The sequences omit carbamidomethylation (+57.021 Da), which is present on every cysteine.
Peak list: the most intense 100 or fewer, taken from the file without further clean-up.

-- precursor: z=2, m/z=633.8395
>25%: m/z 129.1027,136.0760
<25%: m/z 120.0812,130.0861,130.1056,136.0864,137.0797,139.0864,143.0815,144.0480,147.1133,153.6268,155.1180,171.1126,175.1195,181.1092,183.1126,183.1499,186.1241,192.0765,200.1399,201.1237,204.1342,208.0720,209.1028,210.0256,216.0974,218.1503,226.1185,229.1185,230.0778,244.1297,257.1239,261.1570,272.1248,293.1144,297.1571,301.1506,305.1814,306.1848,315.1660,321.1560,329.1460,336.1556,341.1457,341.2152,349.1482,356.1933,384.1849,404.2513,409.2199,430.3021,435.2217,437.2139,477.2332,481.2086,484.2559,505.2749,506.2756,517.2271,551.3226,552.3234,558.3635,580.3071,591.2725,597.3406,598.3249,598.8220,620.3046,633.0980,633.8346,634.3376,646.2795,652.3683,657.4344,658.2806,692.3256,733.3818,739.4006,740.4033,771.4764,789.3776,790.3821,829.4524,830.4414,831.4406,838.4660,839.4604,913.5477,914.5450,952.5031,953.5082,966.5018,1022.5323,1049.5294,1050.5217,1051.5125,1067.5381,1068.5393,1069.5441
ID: AKN(deam)NVSTFVSAK
Certainty: confident, 99%
PTMs: deamidation on N3; Elemental formula: C55H91N15O19; Theoretical neutral mass: 1265.6616 Da; Backbone bonds with an ion: 11 of 11; Order not shown by the fragments: none
Fragment annotation:
120.0812,Imm-F
129.1027,y1-H2O
130.0861,y1-NH3
130.1056,y1-H2O+i
147.1133,y1
183.1126,b2-NH3
200.1399,b2
201.1237,y2-NH3
218.1503,y2
297.1571,b3-H2O
301.1506,internal-NVS
305.1814,y3
306.1848,y3+i
315.1660,b3
329.1460,internal-N(deam)NV
336.1556,internal-STF
404.2513,y4
435.2217,internal-VSTF
551.3226,y5
552.3234,y5+i
598.3249,y11^2
598.8220,y11^2+i
652.3683,y6
739.4006,y7
740.4033,y7+i
838.4660,y8
952.5031,y9
953.5082,y9+i
1049.5294,b10
1050.5217,y10-NH3
1067.5381,y10
1068.5393,y10+i
1069.5441,y10+2i

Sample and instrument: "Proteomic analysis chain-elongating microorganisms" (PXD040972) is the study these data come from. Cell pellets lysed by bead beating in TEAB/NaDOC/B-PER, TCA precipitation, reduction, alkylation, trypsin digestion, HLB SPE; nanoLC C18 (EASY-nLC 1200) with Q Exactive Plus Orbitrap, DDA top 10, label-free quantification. Sample conditions: organism: Clostridium kluyveri-dominated enrichment culture; material: cell pellet; medium: mineral medium. The peptides come from proteins digested with trypsin. Fragmentation = HCD.